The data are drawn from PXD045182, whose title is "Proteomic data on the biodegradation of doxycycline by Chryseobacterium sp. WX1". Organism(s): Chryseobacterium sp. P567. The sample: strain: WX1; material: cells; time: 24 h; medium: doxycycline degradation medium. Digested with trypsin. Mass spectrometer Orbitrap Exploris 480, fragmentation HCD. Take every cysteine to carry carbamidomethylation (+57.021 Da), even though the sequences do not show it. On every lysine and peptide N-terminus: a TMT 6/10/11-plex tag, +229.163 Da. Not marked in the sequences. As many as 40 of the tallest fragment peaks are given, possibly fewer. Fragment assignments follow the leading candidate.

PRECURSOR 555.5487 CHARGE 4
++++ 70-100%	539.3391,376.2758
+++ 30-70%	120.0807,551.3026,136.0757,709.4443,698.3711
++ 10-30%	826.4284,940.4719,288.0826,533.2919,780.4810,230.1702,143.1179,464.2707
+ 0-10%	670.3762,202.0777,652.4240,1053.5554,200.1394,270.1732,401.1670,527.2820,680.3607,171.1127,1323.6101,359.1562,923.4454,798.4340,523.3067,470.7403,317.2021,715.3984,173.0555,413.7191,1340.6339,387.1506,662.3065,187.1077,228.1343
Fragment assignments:
120.0807,imm(F)
136.0757,imm(Y)
143.1179,internal VA-CO
171.1127,internal VA
173.0555,internal N(deam)G
200.1394,internal NL-CO
228.1343,internal NL
230.1702,whole tag
270.1732,y2++
288.0826,internal N(deam)GD
317.2021,b1
376.2758,y1
387.1506,internal N(deam)GDV
401.1670,internal LN(deam)GD
464.2707,b2
523.3067,a3
533.2919,b3-H2O
539.3391,y2
551.3026,b3
652.4240,y3
670.3762,a4
680.3607,b4-H2O
698.3711,b4
709.4443,y4
780.4810,y5
798.4340,a5
826.4284,b5
923.4454,b6-NH3
940.4719,b6
1053.5554,b7
1323.6101,b10-NH3
1340.6339,b10
Match: SFSFQNLN(deam)GDVAGLYK
Conf.: probable, 90%
Alternative assignments: none
Theoretical neutral mass: 2218.1676 Da
Error: -0.8 ppm
Share of listed intensity explained: 94%
Bonds covered: 13 of 15
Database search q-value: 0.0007
Neutral mass: 2218.166 Da